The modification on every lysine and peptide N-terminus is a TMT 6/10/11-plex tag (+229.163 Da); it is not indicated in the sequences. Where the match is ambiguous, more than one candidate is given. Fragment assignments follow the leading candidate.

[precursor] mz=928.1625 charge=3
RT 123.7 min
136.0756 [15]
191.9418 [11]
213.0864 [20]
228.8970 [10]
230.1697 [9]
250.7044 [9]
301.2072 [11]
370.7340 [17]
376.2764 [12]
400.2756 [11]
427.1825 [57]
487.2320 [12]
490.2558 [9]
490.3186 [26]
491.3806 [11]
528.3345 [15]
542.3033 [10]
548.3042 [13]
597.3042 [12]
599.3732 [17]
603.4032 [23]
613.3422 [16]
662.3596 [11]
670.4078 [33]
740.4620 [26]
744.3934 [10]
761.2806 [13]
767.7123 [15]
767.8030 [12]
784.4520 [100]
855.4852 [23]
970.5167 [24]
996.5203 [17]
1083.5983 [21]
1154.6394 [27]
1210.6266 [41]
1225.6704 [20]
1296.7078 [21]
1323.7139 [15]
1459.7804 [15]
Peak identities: 376.2764 is y1+ +K, 490.3186 is y2+ +N, 603.4032 is y3+ +L, 740.4620 is y4+ +H, 370.7340 is y4++, 855.4852 is y5+ +D, 970.5167 is y6+ +D, 1083.5983 is y7+ +L, 542.3033 is y7++, 1154.6394 is y8+ +A, 1225.6704 is y9+ +A, 613.3422 is y9++, 1296.7078 is y10+ +A, 1459.7804 is y11+ +Y, 301.2072 is b1+ +A, 400.2756 is b2+ +V, 528.3345 is b3+ +Q, 599.3732 is b4+ +A, 670.4078 is b5+ +A, 784.4520 is b6+ +N, 1210.6266 is b10+, 1323.7139 is b11+ +I, 213.0864 is int PD, 427.1825 is int PDVD, 136.0756 is imm. Y, 230.1697 is tag ion
Best match: AVQAANPDVDIYAAALDDHLNK
Certainty: 0.99
Modifications: only the fixed ones
Elemental formula: C117[13C]8H198N30[15N]2O39
Precursor error: -1.7 ppm
Intensity explained: 79%
Cleavages seen: 18 of 21
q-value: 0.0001
Source protein: Uracil phosphoribosyltransferase (upp, A0A508Z891)
Taxon: Lacticaseibacillus rhamnosus
Observed mass: 2781.466 Da
Order taken from the database: P7-D10

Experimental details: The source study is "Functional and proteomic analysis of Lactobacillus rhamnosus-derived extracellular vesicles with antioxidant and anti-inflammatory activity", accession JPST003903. The sample was taken from Lacticaseibacillus rhamnosus. Experimental condition: strain: BS-Pro-8 (KCTC 15876BP); material: bacterial vesicles (extracellular vesicles and cell-derived vesicles, pooled); method: TMT 6-plex, nano-LC C18, Orbitrap Exploris 480; tmt channels: extracellular vesicles and cell-derived vesicles. The digesting enzyme was trypsin. The technique used to fragment the peptides was HCD.